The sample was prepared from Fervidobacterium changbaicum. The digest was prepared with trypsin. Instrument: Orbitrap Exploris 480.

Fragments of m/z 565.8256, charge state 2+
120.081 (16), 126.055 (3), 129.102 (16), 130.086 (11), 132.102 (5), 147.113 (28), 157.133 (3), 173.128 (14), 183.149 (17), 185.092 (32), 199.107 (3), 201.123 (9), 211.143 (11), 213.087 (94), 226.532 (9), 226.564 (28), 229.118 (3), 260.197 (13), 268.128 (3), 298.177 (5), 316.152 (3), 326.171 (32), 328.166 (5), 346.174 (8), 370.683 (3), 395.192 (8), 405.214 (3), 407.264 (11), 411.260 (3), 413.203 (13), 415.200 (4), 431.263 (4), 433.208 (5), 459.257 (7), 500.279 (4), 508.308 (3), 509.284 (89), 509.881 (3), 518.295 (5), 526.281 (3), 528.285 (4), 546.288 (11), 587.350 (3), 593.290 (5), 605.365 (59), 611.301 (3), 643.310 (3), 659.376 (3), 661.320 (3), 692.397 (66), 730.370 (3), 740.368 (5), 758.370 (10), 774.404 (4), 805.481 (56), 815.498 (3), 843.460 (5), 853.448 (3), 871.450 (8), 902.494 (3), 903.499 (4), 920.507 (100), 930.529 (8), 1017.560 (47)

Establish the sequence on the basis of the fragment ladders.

The 2+ precursor at m/z 565.8256 corresponds to a neutral mass of 1129.637 Da.

Series: y; read from: C-terminus; start: water plus a proton (19.018):
y1 147.113: +128.095 = K
y2 260.197: +113.084 = L/I
y3 407.264: +147.067 = F
y4 508.308: +101.044 = T
y5 605.365: +97.057 = P
y6 692.397: +87.032 = S
y7 805.481: +113.084 = L/I
y8 920.507: +115.026 = D
y9 1017.560: +97.053 = P
Remaining mass between the last y ion and MH+: 113.08 = L/I

b series, N-terminal residue first, counted from a proton (1.007):
b2 211.143: +210.136 = perhaps L/I + P (order unknown)
b3 326.171: +115.028 = D
b5 526.281: +200.110 = perhaps L/I + S, or T + V (order unknown)
b? 871.450: +345.169 = a gap, not read here
From the final b ion to the full peptide (MH+, water subtracted): 241.18 = perhaps K + L/I (order unknown)

For the matched peptide, IPDISPTFLK, the calculated mass is 1129.638 Da. The mass differences alone cannot distinguish L from I.

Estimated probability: 0.99
Peak identities: 120.08 imm(F) | 129.10 y(1)-H2O | 130.09 y(1)-NH3 | 147.11 y(1) | 173.13 internal IS-CO | 183.15 a(2) | 185.09 internal SP | 199.11 internal PT | 201.12 internal IS | 211.14 b(2) | 213.09 internal PD | 229.12 internal DI | 260.20 y(2) | 298.18 a(3) | 316.15 internal DIS | 326.17 b(3) | 328.17 internal PTF-H2O | 346.17 internal PTF | 407.26 y(3) | 413.20 internal PDIS | 433.21 internal SPTF | 459.26 internal PTFL | 500.28 y(9)-H2O++ | 508.31 y(4) | 509.28 y(9)++ | 526.28 b(5) | 587.35 y(5)-H2O | 605.37 y(5) | 611.30 internal PDISPT | 692.40 y(6) | 805.48 y(7) | 843.46 a(8) | 853.45 b(8)-H2O | 871.45 b(8) | 902.49 y(8)-H2O | 920.51 y(8) | 1017.56 y(9)